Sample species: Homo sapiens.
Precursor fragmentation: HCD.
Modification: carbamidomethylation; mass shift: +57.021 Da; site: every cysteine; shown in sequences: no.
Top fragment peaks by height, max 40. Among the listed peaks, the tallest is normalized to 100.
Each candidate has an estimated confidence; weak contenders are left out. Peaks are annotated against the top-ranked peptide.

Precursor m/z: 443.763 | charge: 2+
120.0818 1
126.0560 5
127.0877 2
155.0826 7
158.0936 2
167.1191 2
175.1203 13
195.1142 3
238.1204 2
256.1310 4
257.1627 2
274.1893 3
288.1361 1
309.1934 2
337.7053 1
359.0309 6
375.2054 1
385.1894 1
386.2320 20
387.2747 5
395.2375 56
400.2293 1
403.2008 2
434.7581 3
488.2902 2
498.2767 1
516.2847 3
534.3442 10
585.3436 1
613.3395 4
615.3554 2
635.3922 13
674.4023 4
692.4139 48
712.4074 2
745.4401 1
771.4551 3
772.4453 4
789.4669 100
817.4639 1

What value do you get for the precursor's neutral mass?
Evaluating 2 × (m/z − 1.00728) gives 885.511 Da.

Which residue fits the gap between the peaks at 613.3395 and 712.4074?
It works out to 99.0679, which fits valine (V) (residue mass 99.0684).

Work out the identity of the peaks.
175.1203 = y1 +R, 274.1893 = y2 +V, 387.2747 = y3 +L, 534.3442 = y4 +F, 635.3922 = y5 +T, 692.4139 = y6 +G, 789.4669 = y7 +P, 395.2375 = y7(2+), 195.1142 = b2 +PP, 613.3395 = b6, 712.4074 = b7 +V, 158.0936 = y1-NH3, 257.1627 = y2-NH3, 309.1934 = y5-H2O(2+), 674.4023 = y6-H2O, 337.7053 = y6-H2O(2+), 771.4551 = y7-H2O, 772.4453 = y7-NH3, 386.2320 = y7-H2O(2+), 167.1191 = a2, 585.3436 = a6, 434.7581 = prec-H2O(2+), 127.0877 = int PG-CO, 155.0826 = int PG, 238.1204 = int PGT-H2O, 256.1310 = int PGT, 403.2008 = int PGTF, 516.2847 = int PGTFL, 615.3554 = int PGTFLV, 120.0818 = imm. F

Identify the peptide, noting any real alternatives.
PPGTFLVR 99%

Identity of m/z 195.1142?
Ion: b2. m/z: 195.1142. Corresponds to the first 2 residues (PP), charge 1+.

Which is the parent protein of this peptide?
Ras and Rab interactor 1 (RIN1, Q13671), residues 87 to 94.

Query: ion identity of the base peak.
The annotation at m/z 789.4669 is y7, which stands for the last 7 residues (PGTFLVR), charge 1+.